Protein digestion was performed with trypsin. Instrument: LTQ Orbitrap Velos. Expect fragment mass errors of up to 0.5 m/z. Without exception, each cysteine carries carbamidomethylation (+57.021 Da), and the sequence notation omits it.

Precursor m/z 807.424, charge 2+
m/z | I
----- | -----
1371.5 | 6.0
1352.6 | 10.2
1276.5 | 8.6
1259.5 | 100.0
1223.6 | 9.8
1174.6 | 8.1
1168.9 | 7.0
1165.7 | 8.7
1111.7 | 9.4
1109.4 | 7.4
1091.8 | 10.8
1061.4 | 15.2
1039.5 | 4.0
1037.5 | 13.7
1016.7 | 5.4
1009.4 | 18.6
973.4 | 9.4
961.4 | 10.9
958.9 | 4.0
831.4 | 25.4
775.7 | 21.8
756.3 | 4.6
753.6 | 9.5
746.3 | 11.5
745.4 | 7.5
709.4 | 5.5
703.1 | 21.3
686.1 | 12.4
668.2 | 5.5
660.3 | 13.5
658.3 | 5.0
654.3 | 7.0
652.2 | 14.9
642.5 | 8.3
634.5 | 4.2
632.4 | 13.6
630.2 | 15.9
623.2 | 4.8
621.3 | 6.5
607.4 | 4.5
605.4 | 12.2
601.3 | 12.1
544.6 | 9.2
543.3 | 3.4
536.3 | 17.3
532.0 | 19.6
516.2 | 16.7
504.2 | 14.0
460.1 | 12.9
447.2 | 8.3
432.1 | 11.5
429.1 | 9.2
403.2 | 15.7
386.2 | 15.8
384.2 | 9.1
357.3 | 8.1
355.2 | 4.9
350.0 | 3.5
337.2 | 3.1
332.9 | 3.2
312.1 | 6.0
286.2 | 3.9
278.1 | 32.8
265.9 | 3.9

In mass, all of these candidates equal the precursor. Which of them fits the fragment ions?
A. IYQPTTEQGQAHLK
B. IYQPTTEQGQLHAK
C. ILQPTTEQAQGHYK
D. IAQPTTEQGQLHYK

Option C. Per candidate, the matched b and y ions number 2 for A, 4 for B, 10 for C and 2 for D.

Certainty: 0.99
Explained peaks: 337.2 [b3-H2O], 355.2 [b3], 429.1 [y3-H2O], 447.2 [y3], 504.2 [y4], 536.3 [b5-NH3], 621.3 [y11-H2O^2], 630.2 [y11^2], 632.4 [y5], 654.3 [b6], 831.4 [y7], 1061.4 [y9], 1259.5 [y11]